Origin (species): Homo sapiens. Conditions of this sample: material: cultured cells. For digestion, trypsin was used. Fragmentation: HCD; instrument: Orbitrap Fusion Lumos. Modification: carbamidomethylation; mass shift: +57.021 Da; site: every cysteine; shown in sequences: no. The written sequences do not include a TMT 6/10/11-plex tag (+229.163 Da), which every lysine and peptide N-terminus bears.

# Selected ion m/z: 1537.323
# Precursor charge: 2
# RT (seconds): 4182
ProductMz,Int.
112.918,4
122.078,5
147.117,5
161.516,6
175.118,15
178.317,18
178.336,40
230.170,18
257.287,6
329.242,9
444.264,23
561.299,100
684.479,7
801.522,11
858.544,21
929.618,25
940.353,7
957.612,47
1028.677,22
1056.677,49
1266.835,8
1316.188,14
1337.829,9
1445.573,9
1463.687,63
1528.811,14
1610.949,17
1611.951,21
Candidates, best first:
* VDKGVVPLAGTDGETTTQGLDGLSER (0.90)
Mods: only the fixed ones; Elemental formula: C125[13C]8H223N33[15N]2O47; Calculated mass: 3072.6345 Da; Matched intensity: 74%; Backbone bonds with an ion: 10 of 25; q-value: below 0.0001; From protein: Fructose-bisphosphate aldolase C (ALDOC, P09972); Measured neutral mass: 3072.631 Da; Order not fixed by the main ion series: P7-L8, A9-D12, G13-D21, G22-E25
Fragment ions:
561.299: y5
1463.687: y14
1056.677: b6
957.612: b5
929.618: a5
444.264: b2
858.544: b4
1611.951: b12 isotope
230.170: cleaved tag
1610.949: b12
175.118: y1
1528.811: precursor-NH3 2+
801.522: b3
329.242: b1
1266.835: b8